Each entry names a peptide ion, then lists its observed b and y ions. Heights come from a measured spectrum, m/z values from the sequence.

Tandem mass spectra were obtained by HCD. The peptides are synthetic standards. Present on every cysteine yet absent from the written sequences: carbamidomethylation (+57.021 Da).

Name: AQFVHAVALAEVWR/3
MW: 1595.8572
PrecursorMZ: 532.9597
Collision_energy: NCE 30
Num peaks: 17
175.119 16 y1+
200.103 35 b2+
361.198 21 y2+
412.724 10 b8++
460.267 45 y3+
576.320 32 y10++
589.309 67 y4+
654.336 23 b6+
660.346 100 y5+
699.388 31 y12++
753.404 18 b7+
773.430 22 y6+
824.441 58 b8+
844.468 44 y7+
937.525 16 b9+
943.536 17 y8+
1014.573 13 y9+

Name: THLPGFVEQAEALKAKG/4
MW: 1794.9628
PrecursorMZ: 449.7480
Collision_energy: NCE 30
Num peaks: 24
204.134 16 y2+
239.114 44 b2+
275.171 17 y3+
294.197 8 y6++
327.174 3 b6++
352.198 94 b3+
358.719 5 y7++
376.708 2 b7++
381.884 3 y11+++
394.237 22 y8++
403.266 28 y4+
458.267 19 y9++
482.265 2 y14+++
506.272 62 b5+
516.350 20 y5+
522.788 35 y10++
572.322 16 y11++
574.318 3 b16+++
587.388 29 y6+
653.341 100 b6+
716.430 22 y7+
752.409 11 b7+
787.467 32 y8+
915.526 4 y9+

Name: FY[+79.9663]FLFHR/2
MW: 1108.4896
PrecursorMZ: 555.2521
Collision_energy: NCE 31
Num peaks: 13
175.119 33 y1+
312.178 35 y2+
360.203 4 y5++
391.105 88 b2+
459.246 68 y3+
481.718 21 y6++
538.174 51 b3+
572.330 44 y4+
651.258 11 b4+
719.399 100 y5+
798.326 2 b5+
935.385 3 b6+
962.428 33 y6+

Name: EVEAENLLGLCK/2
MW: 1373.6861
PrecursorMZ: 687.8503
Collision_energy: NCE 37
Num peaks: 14
147.113 10 y1+
229.118 30 b2+
307.143 92 y2+
358.161 10 b3+
420.228 19 y3+
429.198 3 b4+
477.249 100 y4+
509.273 3 y9++
590.333 56 y5+
703.417 19 y6+
817.460 28 y7+
946.503 18 y8+
1017.540 20 y9+
1146.582 16 y10+